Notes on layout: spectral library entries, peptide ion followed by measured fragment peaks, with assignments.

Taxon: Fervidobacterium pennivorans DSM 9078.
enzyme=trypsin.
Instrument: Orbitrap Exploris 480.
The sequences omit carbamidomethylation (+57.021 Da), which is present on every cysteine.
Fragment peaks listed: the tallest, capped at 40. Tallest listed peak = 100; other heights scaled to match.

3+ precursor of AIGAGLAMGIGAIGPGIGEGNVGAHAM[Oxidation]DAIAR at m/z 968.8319
157.133 34 [a2]
175.119 32 [y1]
185.128 17 [b2]
226.560 29
242.150 49 [b3]
297.192 17
299.171 30 [int IGAG]
325.188 18 [int IGPG]
342.214 31 [y3-NH3]
370.208 57 [b5]
430.276 36 [y4]
438.270 26
441.246 26
455.299 30 [a6]
483.299 19 [b6]
501.247 17
554.333 22 [b7]
742.392 19 [b9]
742.849 17 [y15(2+)]
743.340 20
763.375 17 [y7]
844.427 30 [y18-CH4SO(2+)]
872.941 39 [y19-CH4SO(2+)]
876.430 54 [y18(2+)]
900.435 23 [y8]
904.939 100 [y19(2+)]
961.479 30 [y20(2+)]
964.497 26 [y10-CH4SO]
970.459 64
993.504 19
1025.512 41 [y22(2+)]
1028.494 46 [y10]
1110.565 25 [y24(2+)]
1176.088 17 [y25(2+)]
1298.621 26 [y13]
1420.693 31 [y15-CH4SO]
1484.690 46 [y15]
1744.880 18 [y19-CH4SO]
1808.880 25 [y19]
1809.854 21
Est. probability: 0.99

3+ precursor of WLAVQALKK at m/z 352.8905
120.081 50
129.102 99 [y1-H2O]
130.066 11
130.086 18 [y1-NH3]
132.081 41
136.076 100
143.118 44
146.060 31
147.044 10
147.113 26 [y1]
157.134 19
159.092 73 [imm(W)]
170.060 83
174.056 17
175.119 14
185.128 22
200.143 13
208.654 14
226.533 20
226.565 45
232.141 25
242.187 14
255.150 15
262.155 39
272.175 22 [a2]
275.208 20 [y2]
283.144 10
285.686 11 [y5-NH3(2+)]
321.714 10
325.170 17
326.186 14
345.224 20
347.551 11
416.298 11
459.331 32 [y4]
569.371 10
570.361 27 [y5-NH3]
587.389 19 [y5]
686.456 17 [y6]
757.496 14 [y7]
Est. probability: 0.99

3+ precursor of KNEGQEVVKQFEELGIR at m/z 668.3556
120.081 8 [imm(F)]
129.102 100
175.119 12 [y1]
195.113 4
226.118 5 [b2-NH3]
226.553 11
228.170 6 [int VK]
244.092 5 [int NE]
295.077 7
315.129 4 [int EGQ]
345.224 10 [y3]
458.308 12 [y4]
487.258 7 [y8-H2O(2+)]
560.311 12 [y9(2+)]
561.800 4 [b10-H2O(2+)]
562.294 4 [b10-NH3(2+)]
570.803 5 [b10(2+)]
587.351 14 [y5]
662.682 13 [precursor-NH3(3+)]
686.307 14 [b6]
716.393 21 [y6]
757.383 5 [a7]
768.356 6 [b7-NH3]
785.378 17 [b7]
816.437 10 [y14(2+)]
863.461 51 [y7]
867.419 7 [b8-NH3]
872.460 4
880.963 9 [y15(2+)]
884.449 21 [b8]
929.471 8 [y16-NH3(2+)]
937.984 21 [y16(2+)]
943.475 5
973.510 7 [y8-H2O]
974.499 13 [y8-NH3]
991.520 48 [y8]
1012.534 8 [b9]
1119.614 28 [y9]
1218.682 14 [y10]
1317.746 4 [y11]
Est. probability: 0.99

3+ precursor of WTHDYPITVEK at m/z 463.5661
120.081 28
129.102 88 [y1-H2O]
130.086 6 [y1-NH3]
136.076 100 [imm(Y)]
147.113 7 [y1]
159.092 5 [imm(W)]
173.129 6
200.139 8
226.542 14
226.573 5
240.134 5
251.121 5
258.147 7 [y2-H2O]
271.142 4
276.156 5 [y2]
282.667 4
289.163 7
343.706 4 [y6(2+)]
357.682 5
417.257 15
436.230 20
471.227 4
476.272 11 [y4]
506.746 15
525.210 4
540.220 4 [b4]
547.300 7
549.294 5
564.325 53
599.294 6
648.367 5
686.259 5
703.285 6 [b5]
727.387 24
742.356 4
795.345 5
813.348 10
840.476 4
1011.532 7
1012.502 8
Est. probability: 0.99